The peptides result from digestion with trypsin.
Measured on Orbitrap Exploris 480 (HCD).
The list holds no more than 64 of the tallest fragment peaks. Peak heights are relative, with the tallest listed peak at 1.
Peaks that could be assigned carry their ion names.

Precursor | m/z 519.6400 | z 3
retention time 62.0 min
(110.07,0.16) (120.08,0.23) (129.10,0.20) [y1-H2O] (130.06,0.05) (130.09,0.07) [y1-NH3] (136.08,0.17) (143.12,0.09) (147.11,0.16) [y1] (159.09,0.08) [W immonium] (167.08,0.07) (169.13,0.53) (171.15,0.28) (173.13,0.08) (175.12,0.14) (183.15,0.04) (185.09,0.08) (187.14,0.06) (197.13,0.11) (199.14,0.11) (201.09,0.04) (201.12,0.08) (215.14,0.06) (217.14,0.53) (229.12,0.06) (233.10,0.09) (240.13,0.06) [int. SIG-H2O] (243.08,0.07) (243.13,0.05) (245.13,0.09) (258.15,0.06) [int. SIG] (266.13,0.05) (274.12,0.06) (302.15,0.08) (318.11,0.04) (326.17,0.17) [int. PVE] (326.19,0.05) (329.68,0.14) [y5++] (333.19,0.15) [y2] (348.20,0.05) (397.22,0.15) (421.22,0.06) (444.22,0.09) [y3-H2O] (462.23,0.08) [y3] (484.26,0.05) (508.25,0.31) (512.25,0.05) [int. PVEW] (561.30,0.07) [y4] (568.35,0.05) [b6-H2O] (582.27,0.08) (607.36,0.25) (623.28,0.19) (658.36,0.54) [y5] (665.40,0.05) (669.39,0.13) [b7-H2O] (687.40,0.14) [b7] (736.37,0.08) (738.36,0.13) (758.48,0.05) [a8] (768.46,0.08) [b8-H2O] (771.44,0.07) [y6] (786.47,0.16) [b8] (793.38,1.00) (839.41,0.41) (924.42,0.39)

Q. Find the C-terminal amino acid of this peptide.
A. K, lysine.

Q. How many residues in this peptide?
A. 14 residues.

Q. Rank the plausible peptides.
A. KVSIGTTVIPVEWK
Confidence: 99%

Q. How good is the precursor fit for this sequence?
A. Theoretical m/z = 519.6397, thus error = +0.5 ppm.

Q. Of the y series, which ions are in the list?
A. y1, y2, y3, y4, y5 and y6.

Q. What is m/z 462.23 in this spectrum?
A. The peak at m/z 462.23 is y3: the last 3 residues (EWK), charge 1+.

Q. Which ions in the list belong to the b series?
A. b7 and b8.